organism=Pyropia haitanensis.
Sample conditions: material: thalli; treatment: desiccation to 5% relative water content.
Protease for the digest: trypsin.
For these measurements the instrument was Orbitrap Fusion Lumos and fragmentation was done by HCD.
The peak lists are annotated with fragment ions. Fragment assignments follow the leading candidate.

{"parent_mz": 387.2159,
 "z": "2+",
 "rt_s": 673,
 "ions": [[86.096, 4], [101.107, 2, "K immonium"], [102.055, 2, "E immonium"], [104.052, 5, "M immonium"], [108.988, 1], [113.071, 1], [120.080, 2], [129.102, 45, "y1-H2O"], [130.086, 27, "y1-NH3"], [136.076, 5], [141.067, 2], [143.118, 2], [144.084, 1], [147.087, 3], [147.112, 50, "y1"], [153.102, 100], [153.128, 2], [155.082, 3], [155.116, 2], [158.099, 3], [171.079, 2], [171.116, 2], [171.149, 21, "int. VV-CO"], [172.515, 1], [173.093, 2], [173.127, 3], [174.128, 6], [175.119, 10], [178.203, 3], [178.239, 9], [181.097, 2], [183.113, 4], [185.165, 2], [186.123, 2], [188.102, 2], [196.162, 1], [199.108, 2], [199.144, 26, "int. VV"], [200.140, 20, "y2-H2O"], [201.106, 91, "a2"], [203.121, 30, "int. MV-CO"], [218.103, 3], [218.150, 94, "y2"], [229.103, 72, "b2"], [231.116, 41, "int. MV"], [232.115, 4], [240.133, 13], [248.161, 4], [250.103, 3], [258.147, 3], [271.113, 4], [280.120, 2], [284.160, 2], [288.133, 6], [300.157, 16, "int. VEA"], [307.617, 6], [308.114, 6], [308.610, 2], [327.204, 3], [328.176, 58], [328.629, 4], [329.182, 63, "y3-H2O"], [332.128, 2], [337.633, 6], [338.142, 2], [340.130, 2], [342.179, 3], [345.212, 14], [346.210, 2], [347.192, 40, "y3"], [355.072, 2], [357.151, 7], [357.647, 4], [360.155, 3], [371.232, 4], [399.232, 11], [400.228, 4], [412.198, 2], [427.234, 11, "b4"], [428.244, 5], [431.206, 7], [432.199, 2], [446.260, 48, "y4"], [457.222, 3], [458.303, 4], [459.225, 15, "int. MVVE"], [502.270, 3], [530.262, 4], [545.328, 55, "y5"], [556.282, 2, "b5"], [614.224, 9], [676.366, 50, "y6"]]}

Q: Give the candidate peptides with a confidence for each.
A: PMVVEAK, confident